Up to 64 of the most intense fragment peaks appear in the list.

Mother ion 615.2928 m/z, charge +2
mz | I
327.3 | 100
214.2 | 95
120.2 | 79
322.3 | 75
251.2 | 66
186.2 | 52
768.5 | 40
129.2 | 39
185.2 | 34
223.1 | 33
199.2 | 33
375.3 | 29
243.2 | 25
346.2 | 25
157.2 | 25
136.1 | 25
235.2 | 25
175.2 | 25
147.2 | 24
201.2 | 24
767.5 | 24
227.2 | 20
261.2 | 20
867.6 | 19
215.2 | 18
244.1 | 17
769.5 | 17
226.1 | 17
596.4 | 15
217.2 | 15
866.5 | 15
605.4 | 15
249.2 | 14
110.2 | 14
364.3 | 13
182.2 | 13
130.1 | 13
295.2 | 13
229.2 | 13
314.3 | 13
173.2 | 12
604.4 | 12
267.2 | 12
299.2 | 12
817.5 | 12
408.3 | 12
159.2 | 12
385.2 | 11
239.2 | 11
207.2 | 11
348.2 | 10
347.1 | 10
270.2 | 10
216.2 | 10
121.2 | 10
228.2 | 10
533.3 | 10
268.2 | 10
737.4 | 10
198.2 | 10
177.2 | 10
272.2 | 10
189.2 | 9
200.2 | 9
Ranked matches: {"DTFVYAASAER": "99%"}
Chemical formula: C54H80N14O19; Calculated monoisotopic mass: 1228.5724 Da; Precursor mass error: -1.1 ppm; Cleavages seen: 8 of 10
Fragment ions:
- F immonium, 120.2
- Y immonium, 136.1
- y1-H2O, 157.2
- y1, 175.2
- a2, 189.2
- b2-H2O, 199.2
- b2, 217.2
- b3-H2O, 346.2
- b3, 364.3
- y3, 375.3
- y5, 533.3
- y6, 604.4
- y7, 767.5
- b7, 768.5
- b7 13C, 769.5
- y8, 866.5

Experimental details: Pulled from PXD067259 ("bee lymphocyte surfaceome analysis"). Derived from Apis mellifera. Sample details: material: hemocytes; extract: cell-surface tryptic shaving peptides. The sample was digested using trypsin. The fragmentation method was HCD, and the measurements were made on Orbitrap Exploris 240. Fragment tolerance: 0.5 m/z.